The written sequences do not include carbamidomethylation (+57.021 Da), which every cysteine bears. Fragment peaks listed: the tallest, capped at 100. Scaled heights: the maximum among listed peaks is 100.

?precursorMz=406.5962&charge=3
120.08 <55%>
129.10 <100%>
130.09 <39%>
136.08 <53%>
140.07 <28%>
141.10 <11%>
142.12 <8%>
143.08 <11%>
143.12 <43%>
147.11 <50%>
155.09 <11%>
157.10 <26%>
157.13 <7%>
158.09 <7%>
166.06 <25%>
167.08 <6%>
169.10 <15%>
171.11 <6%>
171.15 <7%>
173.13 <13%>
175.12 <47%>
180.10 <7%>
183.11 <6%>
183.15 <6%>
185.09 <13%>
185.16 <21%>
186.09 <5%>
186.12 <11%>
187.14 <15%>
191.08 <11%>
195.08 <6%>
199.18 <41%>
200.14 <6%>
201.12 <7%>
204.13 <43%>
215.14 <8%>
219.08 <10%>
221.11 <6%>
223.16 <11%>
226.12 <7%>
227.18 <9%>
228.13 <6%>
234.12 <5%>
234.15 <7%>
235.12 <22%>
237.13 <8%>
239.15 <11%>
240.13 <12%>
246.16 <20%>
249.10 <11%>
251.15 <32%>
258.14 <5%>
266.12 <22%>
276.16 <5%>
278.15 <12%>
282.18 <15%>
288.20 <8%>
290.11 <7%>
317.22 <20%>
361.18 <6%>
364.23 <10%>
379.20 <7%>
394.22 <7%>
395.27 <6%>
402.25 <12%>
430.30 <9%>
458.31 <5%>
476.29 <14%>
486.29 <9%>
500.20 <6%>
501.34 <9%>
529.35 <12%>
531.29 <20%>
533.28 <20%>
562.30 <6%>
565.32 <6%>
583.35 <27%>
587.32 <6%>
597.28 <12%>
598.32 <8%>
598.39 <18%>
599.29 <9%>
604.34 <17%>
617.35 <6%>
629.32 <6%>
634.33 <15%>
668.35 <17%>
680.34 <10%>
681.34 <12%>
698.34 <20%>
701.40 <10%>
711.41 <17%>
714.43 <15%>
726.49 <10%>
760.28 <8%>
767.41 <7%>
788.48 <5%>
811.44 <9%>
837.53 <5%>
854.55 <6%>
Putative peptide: ILHQKPALLGK, 0.99
Modified residues: none
Molecular formula: C57H100N16O13
Monoisotopic mass: 1216.7656 Da
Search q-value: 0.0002
Order taken from the database: none
Peak annotations: [(129.10, "y_1-H2O"), (130.09, "y_1-NH3"), (147.11, "y_1"), (186.12, "y_2-H2O"), (199.18, "a_2"), (204.13, "y_2"), (227.18, "b_2"), (317.22, "y_3"), (364.23, "b_3"), (430.30, "y_4"), (501.34, "y_5"), (598.39, "y_6"), (726.49, "y_7"), (788.48, "b_7"), (837.53, "y_8-NH3"), (854.55, "y_8")]

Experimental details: Cleaved with trypsin. The instrument was Q Exactive HF, and the fragmentation method was HCD.